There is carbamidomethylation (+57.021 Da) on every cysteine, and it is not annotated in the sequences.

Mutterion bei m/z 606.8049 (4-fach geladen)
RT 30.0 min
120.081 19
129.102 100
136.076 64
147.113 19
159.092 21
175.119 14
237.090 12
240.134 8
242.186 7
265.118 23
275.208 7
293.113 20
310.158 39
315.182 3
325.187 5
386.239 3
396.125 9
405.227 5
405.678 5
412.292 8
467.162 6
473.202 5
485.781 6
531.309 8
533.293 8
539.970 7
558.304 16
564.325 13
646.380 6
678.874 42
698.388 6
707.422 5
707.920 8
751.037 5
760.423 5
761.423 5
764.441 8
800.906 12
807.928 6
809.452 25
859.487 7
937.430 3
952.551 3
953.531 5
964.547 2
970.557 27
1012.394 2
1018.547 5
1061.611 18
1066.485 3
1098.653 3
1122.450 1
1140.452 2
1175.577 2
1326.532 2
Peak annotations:
mz,ion
147.113,y1 +K
275.208,y2 +K
533.293,y4 +EE
646.380,y5 +L
760.423,y6 +N
970.557,y8 +PL
485.781,y8++
1098.653,y9 +K
807.928,y13++
293.113,b2 +YE
405.678,b4++ +YK[Biotin]
129.102,y1-H2O
386.239,y3-H2O
315.182,y5-NH3++
952.551,y8-H2O
953.531,y8-NH3
698.388,y11-NH3++
1122.450,b7-H2O
1066.485,b15-H2O++
265.118,a2
325.187,int(PLN)
136.076,Imm-Y
159.092,Imm-W
Best match: YEYK[Biotin]SDQWKPLNLEEKK
P(correct): 0.85
Monoisotopic mass: 2423.1831 Da | Precursor mass error: +3.0 ppm | Share of listed intensity explained: 51% | Bond coverage: 9 of 16 | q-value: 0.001 | From protein: Eukaryotic translation initiation factor 4 gamma 1 (EIF4G1, Q04637) | Precursor neutral mass: 2423.190 Da | Residues the ladder does not order: Y1-E2, Y3-K4, S5-W8, P10-L11

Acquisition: Species of origin: Homo sapiens. Proteins were digested with trypsin. Fragmentation method: HCD.